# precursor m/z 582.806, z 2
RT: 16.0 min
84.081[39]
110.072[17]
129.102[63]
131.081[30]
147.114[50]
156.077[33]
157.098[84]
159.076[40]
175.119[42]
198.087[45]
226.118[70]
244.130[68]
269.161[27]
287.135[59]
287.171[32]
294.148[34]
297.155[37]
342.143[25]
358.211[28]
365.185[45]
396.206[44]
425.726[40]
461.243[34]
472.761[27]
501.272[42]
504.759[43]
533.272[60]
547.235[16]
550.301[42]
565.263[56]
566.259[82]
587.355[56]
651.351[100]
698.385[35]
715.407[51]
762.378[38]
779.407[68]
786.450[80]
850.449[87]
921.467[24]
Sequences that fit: {"VGSAAQTK(cam)AM(ox)K": "probable"}
PTMs: carbamidomethylation on K8 and oxidation on M10
Calculated monoisotopic mass: 1163.5969 Da
Protein's organism: Drosophila melanogaster
Order taken from the database: none
Peaks accounted for:
ion	m/z
y1	147.114
y2	294.148
y3	365.185
y4	550.301
y5	651.351
y6	779.407
y7	850.449
y7++	425.726
y8	921.467
y8++	461.243
y9++	504.759
y10++	533.272
b2	157.098
b3	244.130
y6-CH4SO	715.407
y6-NH3	762.378
y7-CH4SO	786.450
y9-CH4SO++	472.761
y10-CH4SO++	501.272
b3-H2O	226.118
b4-H2O	297.155
a2	129.102
int(SA-CO)	131.081
int(SA)	159.076
int(TK(cam)-H2O)	269.161
int(GSAA)	287.135
int(TK(cam))	287.171
int(TK(cam)A)	358.211
immonium K-NH3	84.081

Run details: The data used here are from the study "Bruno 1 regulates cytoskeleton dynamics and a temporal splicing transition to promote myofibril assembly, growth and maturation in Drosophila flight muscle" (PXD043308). Sample organism: Drosophila melanogaster. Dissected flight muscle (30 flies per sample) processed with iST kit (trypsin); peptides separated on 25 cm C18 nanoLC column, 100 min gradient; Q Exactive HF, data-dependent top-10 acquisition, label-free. Conditions of this sample: material: flight muscle. The protease here was trypsin. Fragment spectra were generated by HCD and measured on Q Exactive HF.